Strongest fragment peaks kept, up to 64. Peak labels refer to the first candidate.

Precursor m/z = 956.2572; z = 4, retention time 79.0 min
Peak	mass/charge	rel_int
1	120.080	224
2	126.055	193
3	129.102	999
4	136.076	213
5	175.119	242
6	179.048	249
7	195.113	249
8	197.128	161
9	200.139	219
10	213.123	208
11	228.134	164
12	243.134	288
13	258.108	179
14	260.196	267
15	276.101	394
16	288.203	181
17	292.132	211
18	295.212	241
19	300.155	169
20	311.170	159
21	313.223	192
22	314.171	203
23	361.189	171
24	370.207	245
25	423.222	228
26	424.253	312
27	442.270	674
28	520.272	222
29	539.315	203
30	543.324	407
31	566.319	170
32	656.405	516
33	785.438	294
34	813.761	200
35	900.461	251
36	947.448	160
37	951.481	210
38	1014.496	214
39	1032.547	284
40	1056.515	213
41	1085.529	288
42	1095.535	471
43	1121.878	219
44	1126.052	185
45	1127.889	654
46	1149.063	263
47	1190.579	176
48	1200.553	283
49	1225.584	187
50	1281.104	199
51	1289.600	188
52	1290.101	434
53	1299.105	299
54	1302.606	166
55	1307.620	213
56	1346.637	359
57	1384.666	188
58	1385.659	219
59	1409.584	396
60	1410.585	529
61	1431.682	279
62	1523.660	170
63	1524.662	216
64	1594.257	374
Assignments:
175.119	y_1 +R
543.324	y_5
656.405	y_6 +L
785.438	y_7 +E
900.461	y_8 +D
200.139	b_2 +KA
313.223	b_3 +I
442.270	b_4 +E
539.315	b_5 +P
566.319	b_11^2+
1281.104	y_23-NH3^2+
295.212	b_3-H2O
424.253	b_4-H2O
213.123	b_4-NH3^2+
1032.547	b_19-NH3^2+
300.155	LDA internal
314.171	AIE internal
423.222	PPLD internal
520.272	PPPLD internal
Candidates: {"KAIEPPPLDAVIEAEHTLRELDALDANDELTPLGR": "90%"}
PTMs: none; Formula: C167H273N45O57; Calculated monoisotopic mass: 3820.9847 Da; Error: +3.9 ppm; Share of listed intensity explained: 30%; Protein match: ATP-dependent RNA helicase A (DHX9, Q08211); Protein's organism: Homo sapiens

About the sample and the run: Sample source (organism): Homo sapiens. The sample: clinical group: histologically normal; time: fetal; material: liver; extract: basic reversed-phase peptide fractionation; method: basic reversed-phase fractionation, LTQ Orbitrap Elite; fraction: 15. Fragment ions were generated by HCD.